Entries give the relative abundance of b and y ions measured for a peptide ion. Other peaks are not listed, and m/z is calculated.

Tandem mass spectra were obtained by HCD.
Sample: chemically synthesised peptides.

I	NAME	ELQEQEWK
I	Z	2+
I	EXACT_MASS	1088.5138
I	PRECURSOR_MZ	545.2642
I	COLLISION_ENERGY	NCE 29
n,mass,int %,label
1,147.113,38,y1
2,243.134,13,b2
3,295.650,2,y4(2+)
4,333.192,75,y2
5,371.193,6,b3
6,424.201,9,y6(2+)
7,462.235,28,y3
8,480.743,4,y7(2+)
9,500.235,2,b4
10,590.293,39,y4
11,628.294,1,b5
12,719.336,100,y5
13,757.336,1,b6
14,847.394,70,y6
15,960.479,4,y7
END

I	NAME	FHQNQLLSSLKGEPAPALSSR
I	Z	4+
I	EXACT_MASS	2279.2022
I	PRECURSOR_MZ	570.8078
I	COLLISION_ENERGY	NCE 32
n,mass,int %,label
1,175.119,5,y1
2,231.637,1,y4(2+)
3,262.151,4,y2
4,264.122,2,b4(2+)
5,285.135,23,b2
6,315.682,100,y6(2+)
7,328.151,9,b5(2+)
8,349.183,27,y3
9,384.693,3,b6(2+)
10,413.193,9,b3
11,441.235,3,b7(2+)
12,462.267,48,y4
13,484.751,1,b8(2+)
14,527.236,4,b4
15,533.304,53,y5
16,556.807,3,y11(2+)
17,613.349,4,y12(2+)
18,630.357,97,y6
19,648.857,1,b11(2+)
20,655.295,21,b5
21,656.865,1,y13(2+)
22,677.367,3,b12(2+)
23,700.381,11,y14(2+)
24,701.394,7,y7
25,741.889,74,b13(2+)
26,756.923,8,y15(2+)
27,768.379,18,b6
28,790.415,4,b14(2+)
29,798.447,13,y8
30,813.465,3,y16(2+)
31,825.934,24,b15(2+)
32,881.463,12,b7
33,909.979,2,b17(2+)
34,927.489,1,y9
35,968.495,4,b8
36,984.511,8,y10
37,1055.527,2,b9
38,1112.606,1,y11
39,1168.611,4,b10
END

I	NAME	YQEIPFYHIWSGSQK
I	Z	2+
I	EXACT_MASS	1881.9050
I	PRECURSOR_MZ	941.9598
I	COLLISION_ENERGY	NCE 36
n,mass,int %,label
1,147.113,4,y1
2,275.171,3,y2
3,292.129,100,b2
4,362.203,5,y3
5,419.225,10,y4
6,421.172,68,b3
7,506.257,18,y5
8,534.256,2,b4
9,675.336,7,y11(2+)
10,692.336,35,y6
11,778.377,2,b6
12,805.420,15,y7
13,942.479,20,y8
14,1105.542,7,y9
15,1252.611,2,y10
16,1349.664,20,y11
END

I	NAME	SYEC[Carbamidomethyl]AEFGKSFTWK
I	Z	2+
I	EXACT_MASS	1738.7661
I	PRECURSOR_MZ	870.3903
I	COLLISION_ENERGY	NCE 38
n,mass,int %,label
1,147.113,35,y1
2,251.103,100,b2
3,333.192,64,y2
4,380.145,31,b3
5,434.240,34,y3
6,540.176,3,b4
7,581.308,18,y4
8,668.340,56,y5
9,796.435,10,y6
10,853.457,36,y7
11,1000.525,27,y8
12,1129.568,19,y9
13,1200.605,16,y10
14,1360.635,6,y11
15,1489.678,3,y12
END